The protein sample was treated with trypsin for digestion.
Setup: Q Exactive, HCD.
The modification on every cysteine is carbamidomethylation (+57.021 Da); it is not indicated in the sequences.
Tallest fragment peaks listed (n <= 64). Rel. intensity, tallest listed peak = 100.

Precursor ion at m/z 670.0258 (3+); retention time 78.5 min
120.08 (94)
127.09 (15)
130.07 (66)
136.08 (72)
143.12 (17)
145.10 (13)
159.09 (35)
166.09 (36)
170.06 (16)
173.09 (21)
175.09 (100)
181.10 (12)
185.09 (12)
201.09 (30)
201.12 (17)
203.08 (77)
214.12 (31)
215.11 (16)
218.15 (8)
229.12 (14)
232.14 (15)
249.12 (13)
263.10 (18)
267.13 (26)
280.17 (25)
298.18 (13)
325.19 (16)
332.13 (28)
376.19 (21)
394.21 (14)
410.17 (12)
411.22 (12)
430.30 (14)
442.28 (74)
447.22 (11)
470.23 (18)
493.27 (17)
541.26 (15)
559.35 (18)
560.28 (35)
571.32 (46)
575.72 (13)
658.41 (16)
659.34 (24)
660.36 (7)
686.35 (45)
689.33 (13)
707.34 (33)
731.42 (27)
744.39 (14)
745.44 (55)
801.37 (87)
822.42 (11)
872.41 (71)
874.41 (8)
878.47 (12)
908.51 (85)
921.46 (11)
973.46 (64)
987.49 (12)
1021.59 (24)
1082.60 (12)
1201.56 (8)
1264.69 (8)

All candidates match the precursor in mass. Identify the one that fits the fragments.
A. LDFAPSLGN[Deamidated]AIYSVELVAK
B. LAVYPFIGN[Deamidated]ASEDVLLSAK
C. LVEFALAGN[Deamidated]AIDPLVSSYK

A, LDFAPSLGN[Deamidated]AIYSVELVAK.

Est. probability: 95%
Fragment assignments: F immonium = 120.08; y8 = 908.51; Y immonium = 136.08; y7 = 745.44; int PSL-H2O = 280.17; y9 = 1021.59; b3 = 376.19; y5 = 559.35; int PSLGN[Deamidated] = 470.23; a2 = 201.12; y6 = 658.41; int PSLGN[Deamidated]A = 541.26; y4 = 430.30; b7 = 744.39; b2 = 229.12; int PSL = 298.18; b10 = 987.49; b4 = 447.22; y2 = 218.15; y12 = 1264.69